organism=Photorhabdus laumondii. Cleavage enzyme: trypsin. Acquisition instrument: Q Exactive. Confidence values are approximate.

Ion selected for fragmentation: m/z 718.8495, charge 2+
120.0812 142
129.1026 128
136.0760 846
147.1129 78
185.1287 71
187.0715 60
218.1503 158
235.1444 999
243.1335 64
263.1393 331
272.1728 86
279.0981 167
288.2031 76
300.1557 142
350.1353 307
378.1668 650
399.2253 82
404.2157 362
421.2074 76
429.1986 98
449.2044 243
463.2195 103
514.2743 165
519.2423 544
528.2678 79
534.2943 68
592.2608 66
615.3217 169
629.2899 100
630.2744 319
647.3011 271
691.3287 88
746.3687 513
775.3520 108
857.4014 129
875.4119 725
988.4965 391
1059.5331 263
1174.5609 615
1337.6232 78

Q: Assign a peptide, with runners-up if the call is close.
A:
- VYDALEVQN(+0.98)GEAK, firm

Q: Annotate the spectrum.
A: y1-H2O (129.1026); imm. Y (136.0760); y1 (147.1129); internal AL (185.1287); internal DA (187.0715); y2 (218.1503); a2 (235.1444); internal LE (243.1335); b2 (263.1393); internal YD (279.0981); internal DAL (300.1557); internal YDA (350.1353); b3 (378.1668); y4 (404.2157); a4 (421.2074); internal DALE (429.1986); b4 (449.2044); internal YDAL (463.2195); y5 (519.2423); y6-H2O (629.2899); y6-NH3 (630.2744); y6 (647.3011); b6 (691.3287); y7 (746.3687); y8-H2O (857.4014); y8 (875.4119); y9 (988.4965); y10 (1059.5331); y11 (1174.5609); y12 (1337.6232)

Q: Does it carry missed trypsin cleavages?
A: The peptide contains none.

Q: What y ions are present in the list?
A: y1, y2, y4, y5, y6, y7, y8, y9, y10, y11 and y12.

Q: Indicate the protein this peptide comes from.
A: ATP synthase subunit beta (atpD, Q7NA94), residues 26 to 38.

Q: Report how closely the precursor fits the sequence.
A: A theoretical m/z of 718.8488 puts the error at +0.9 ppm.